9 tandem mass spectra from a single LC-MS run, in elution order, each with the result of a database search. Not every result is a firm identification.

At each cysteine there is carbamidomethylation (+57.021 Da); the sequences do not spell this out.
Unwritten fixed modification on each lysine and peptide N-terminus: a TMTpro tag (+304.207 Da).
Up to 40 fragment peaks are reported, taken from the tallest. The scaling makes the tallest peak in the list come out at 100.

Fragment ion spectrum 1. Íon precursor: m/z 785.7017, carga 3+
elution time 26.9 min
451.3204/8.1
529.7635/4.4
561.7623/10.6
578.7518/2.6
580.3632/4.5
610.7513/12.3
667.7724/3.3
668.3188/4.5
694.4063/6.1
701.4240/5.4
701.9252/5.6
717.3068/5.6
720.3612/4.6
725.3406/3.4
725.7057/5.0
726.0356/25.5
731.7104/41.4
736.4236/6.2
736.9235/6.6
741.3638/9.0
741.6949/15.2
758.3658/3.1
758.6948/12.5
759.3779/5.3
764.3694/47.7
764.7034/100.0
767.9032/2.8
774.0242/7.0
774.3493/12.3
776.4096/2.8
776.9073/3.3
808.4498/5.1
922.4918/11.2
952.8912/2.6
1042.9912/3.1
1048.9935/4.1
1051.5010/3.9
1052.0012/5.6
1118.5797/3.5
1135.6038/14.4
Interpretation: REM[Oxidation]SS[Phospho]NDNVNNNEK 55%; or REM[Oxidation]S[Phospho]SNDNVNNNEK 40%
Protein: Major facilitator superfamily-related transporter, putative (PF3D7_1129900, Q8II64)
Fragment assignments (top candidate):
y1	451.3204
b7-H3PO4 2+	561.7623
y2	580.3632
b7 2+	610.7513
b8 2+	667.7724
b9-H3PO4 2+	668.3188
y3	694.4063
b9 2+	717.3068
b3-NH3	720.3612
b10-H3PO4 2+	725.3406
p-CH4SO 3+	764.3694
p-CH4SO 3+ isotope	764.7034
y4	808.4498
y5	922.4918
b13 2+	952.8912
y7-NH3	1118.5797
y7	1135.6038

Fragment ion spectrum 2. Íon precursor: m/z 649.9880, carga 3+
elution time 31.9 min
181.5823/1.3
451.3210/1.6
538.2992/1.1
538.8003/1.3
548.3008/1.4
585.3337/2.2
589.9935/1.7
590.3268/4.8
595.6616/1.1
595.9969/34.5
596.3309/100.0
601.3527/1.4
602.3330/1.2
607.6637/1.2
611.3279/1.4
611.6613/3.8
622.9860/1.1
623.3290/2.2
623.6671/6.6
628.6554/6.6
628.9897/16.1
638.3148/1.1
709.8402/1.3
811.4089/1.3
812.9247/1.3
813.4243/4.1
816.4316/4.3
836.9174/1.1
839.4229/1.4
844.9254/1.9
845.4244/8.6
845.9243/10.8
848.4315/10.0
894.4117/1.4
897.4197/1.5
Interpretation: NES[Phospho]ASGYM[Oxidation]TRK 45%; or NESAS[Phospho]GYM[Oxidation]TRK 40%
Protein: Gamma-tubulin complex component, putative (PF3D7_1443600, Q8IL35)
Fragment assignments (top candidate):
y1	451.3210
y6 2+	538.2992
y6 2+ isotope	538.8003
b2	548.3008
p-CH4SO 3+	628.6554

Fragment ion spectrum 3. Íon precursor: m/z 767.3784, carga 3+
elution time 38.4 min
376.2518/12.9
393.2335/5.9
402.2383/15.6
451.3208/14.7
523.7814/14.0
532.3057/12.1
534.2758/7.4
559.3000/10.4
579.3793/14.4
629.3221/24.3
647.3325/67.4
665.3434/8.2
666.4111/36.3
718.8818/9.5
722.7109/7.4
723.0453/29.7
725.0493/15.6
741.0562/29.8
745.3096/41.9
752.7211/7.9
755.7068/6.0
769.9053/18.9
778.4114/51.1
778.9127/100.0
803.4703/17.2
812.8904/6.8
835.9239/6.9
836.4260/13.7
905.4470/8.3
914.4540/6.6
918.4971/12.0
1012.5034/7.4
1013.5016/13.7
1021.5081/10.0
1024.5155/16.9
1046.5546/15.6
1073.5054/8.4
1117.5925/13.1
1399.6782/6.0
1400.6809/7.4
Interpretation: ASS[Phospho]DPNNLAGADHSQK 70%; or AS[Phospho]SDPNNLAGADHSQK 30%
Protein: LEM3/CDC50 family protein, putative (PF3D7_1029400, Q8IJB1)
Fragment assignments (top candidate):
b1	376.2518
y4-H2O 2+	393.2335
y4 2+	402.2383
y1	451.3208
y7 2+	523.7814
b3-H3PO4	532.3057
y8 2+	559.3000
y2	579.3793
b4-H3PO4	647.3325
y3	666.4111
b4	745.3096
y12-NH3 2+	769.9053
y12 2+	778.4114
y4	803.4703
y13 2+	835.9239
y13 2+ isotope	836.4260
y5	918.4971
y7	1046.5546
y8	1117.5925
b12-H3PO4	1399.6782
b12-H3PO4 isotope	1400.6809

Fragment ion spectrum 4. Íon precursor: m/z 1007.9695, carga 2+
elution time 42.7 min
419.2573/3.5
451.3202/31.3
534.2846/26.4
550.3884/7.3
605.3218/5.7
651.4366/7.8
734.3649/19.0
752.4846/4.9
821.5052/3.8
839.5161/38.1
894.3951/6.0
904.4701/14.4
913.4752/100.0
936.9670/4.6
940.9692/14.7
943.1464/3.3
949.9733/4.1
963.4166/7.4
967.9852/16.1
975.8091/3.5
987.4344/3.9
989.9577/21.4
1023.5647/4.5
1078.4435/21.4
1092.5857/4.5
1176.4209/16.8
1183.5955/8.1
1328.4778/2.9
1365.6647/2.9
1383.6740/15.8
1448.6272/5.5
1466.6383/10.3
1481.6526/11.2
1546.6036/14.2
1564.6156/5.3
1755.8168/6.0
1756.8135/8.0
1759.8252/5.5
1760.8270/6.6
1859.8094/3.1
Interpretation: NDAECS[Phospho]DSTTVK 99%
Theoretical neutral mass: 2013.9211 Da
Precursor mass error: +1.6 ppm
Protein: Polyadenylate-binding protein-interacting protein 1, putative (PF3D7_1107300, Q8IIS9)
Fragment assignments:
b1	419.2573
y1	451.3202
b2	534.2846
y2	550.3884
b3	605.3218
y3	651.4366
b4	734.3649
y4	752.4846
y5-H2O	821.5052
y5	839.5161
b5	894.3951
b6-H3PO4	963.4166
y7-H3PO4	1023.5647
b7-H3PO4	1078.4435
b7	1176.4209
y8-H3PO4	1183.5955
y10-H3PO4	1383.6740
b11-H3PO4	1466.6383
y10	1481.6526
b11-H2O	1546.6036
b11	1564.6156

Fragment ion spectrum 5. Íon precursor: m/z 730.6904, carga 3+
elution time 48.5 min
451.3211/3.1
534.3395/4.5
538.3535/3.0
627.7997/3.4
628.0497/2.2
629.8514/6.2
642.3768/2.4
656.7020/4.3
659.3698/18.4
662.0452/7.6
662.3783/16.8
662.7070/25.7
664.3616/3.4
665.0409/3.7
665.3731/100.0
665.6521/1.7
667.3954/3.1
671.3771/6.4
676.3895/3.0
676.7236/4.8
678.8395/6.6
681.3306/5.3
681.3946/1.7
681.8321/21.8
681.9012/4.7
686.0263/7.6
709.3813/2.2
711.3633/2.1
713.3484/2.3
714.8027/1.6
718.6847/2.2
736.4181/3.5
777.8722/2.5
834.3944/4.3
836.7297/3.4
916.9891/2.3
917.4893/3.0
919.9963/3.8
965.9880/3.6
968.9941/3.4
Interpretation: SSYS[Phospho]KDS[Phospho]ESK 35%; or S[Phospho]SYSKDS[Phospho]ESK 30%; or SS[Phospho]YSKDS[Phospho]ESK 25%
Protein: Pre-mRNA-splicing factor CWC26, putative (PF3D7_1246600, Q8I4W6)
Fragment assignments (top candidate):
y1	451.3211
y2	538.3535
b6-H3PO4 2+	629.8514
y6-H3PO4 2+	642.3768
y3	667.3954
b6 2+	678.8395
b4-H3PO4	711.3633
b7-H3PO4 2+	713.3484
y4-H3PO4	736.4181
b8-H3PO4 2+	777.8722
y4	834.3944

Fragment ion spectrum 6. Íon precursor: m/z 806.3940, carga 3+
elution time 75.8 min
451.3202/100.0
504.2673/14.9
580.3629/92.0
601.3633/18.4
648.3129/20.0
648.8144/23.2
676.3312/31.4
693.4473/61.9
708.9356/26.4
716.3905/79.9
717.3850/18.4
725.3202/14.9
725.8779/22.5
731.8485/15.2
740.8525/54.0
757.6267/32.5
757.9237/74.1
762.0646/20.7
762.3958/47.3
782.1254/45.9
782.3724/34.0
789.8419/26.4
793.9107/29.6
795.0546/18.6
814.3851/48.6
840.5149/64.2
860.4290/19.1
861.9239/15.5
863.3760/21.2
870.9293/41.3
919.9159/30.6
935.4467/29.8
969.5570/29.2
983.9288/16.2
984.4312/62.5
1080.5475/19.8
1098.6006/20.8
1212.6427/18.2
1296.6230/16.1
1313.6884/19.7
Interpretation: YNEDQNNIYS[Phospho]NNIK 50%; or YNEDQNNIY[Phospho]SNNIK 10%
Fragment assignments (top candidate):
y1	451.3202

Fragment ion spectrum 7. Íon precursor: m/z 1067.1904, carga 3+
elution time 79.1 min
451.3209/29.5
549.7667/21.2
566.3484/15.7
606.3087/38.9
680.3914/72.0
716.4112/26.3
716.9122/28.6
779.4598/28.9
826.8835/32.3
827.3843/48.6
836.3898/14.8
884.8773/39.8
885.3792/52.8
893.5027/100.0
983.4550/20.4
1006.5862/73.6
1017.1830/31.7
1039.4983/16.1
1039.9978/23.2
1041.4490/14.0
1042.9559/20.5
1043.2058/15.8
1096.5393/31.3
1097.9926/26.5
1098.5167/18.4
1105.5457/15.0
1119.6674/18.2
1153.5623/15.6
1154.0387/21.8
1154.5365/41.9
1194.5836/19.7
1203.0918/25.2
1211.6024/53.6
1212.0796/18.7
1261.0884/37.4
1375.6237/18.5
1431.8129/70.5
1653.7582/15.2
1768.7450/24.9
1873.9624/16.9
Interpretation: NAHNNNEISS[Phospho]STDPTNIINVNDK 40%; or NAHNNNEISSS[Phospho]TDPTNIINVNDK 30%; or NAHNNNEIS[Phospho]SSTDPTNIINVNDK 15%; or NAHNNNEISSST[Phospho]DPTNIINVNDK 5%
Protein: Glutamic acid-rich protein GARP (PF3D7_0113000, Q9U0N1)
Fragment assignments (top candidate):
y1	451.3209
b7 2+	549.7667
y2	566.3484
b8 2+	606.3087
y3	680.3914
y10 2+	716.4112
y10 2+ isotope	716.9122
y4	779.4598
b13 2+	884.8773
b13 2+ isotope	885.3792
y5	893.5027
y6	1006.5862
b7	1098.5167
y7	1119.6674
b18 2+	1154.0387
b18 2+ isotope	1154.5365
b8-NH3	1194.5836
b8	1211.6024
y10	1431.8129
b13	1768.7450

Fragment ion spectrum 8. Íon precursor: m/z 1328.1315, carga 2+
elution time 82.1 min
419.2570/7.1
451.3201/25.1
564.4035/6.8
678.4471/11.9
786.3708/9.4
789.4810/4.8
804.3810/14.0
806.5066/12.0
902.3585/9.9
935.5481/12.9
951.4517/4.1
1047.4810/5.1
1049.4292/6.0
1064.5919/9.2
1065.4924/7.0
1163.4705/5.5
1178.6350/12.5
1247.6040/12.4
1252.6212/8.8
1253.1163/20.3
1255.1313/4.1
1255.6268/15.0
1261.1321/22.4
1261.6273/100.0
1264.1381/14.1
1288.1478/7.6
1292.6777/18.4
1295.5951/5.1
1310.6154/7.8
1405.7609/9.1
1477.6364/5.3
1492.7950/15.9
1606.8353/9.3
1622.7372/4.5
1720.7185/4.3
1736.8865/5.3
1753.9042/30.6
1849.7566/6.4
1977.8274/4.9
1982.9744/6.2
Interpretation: NSS[Phospho]NDFNSLNNEEQNIK 65%; or NS[Phospho]SNDFNSLNNEEQNIK 35%
Protein: glutamate synthase (NADH) (PF3D7_1435300, Q8ILB1)
Fragment assignments (top candidate):
b1	419.2570
y1	451.3201
y2	564.4035
y3	678.4471
y4-NH3	789.4810
b5-H3PO4	804.3810
y4	806.5066
b5	902.3585
y5	935.5481
b6-H3PO4	951.4517
b6	1049.4292
y6	1064.5919
b7-H3PO4	1065.4924
b7	1163.4705
y7	1178.6350
y8	1292.6777
y9	1405.7609
b10	1477.6364
y10	1492.7950
y11	1606.8353
b12-H3PO4	1622.7372
b12	1720.7185
y12-NH3	1736.8865
y12	1753.9042
b13	1849.7566
b14	1977.8274
y14	1982.9744

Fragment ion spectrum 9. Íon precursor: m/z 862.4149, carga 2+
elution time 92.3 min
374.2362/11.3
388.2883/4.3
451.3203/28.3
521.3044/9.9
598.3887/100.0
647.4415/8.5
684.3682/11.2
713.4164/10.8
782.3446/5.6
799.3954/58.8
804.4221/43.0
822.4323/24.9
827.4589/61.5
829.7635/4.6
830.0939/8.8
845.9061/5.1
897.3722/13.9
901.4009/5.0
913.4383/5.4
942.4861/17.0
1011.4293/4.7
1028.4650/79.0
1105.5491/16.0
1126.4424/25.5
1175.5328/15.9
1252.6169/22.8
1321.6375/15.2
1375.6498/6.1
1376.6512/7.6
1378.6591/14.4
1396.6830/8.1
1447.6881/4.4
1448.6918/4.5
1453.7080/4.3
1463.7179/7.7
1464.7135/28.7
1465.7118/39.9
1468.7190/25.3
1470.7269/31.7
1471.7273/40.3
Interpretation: S[Phospho]FYDNDFK 99%
Theoretical neutral mass: 1722.8151 Da
Precursor mass error: +0.1 ppm
Protein: Uncharacterized protein (PF3D7_0707200, C0H4L9)
Fragment assignments:
y1	451.3203
b2-H3PO4	521.3044
y2	598.3887
b3-H3PO4	684.3682
y3	713.4164
b3	782.3446
b4-H3PO4	799.3954
y4	827.4589
b4	897.3722
b5-H3PO4	913.4383
y5	942.4861
b6-H3PO4	1028.4650
y6	1105.5491
b6	1126.4424
b7-H3PO4	1175.5328
y7	1252.6169

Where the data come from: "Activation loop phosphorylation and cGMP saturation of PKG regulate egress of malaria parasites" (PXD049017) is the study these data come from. Biological source: Plasmodium falciparum 3D7. The sample: strain: 3D7; material: schizonts; treatment: compound 2 for 2 h then washout for 15 min; extract: phosphopeptides (SMOAC TiO2 and Fe-NTA), high pH reversed-phase fraction; tmt mix: PKG-GFP control, pkg T695A and pkg T695E lines (rapamycin treated), 3 biological x 2 technical replicates; fraction: 4. The peptides come from proteins digested with trypsin. The measurements used Orbitrap Eclipse as the mass spectrometer and CID for fragmentation.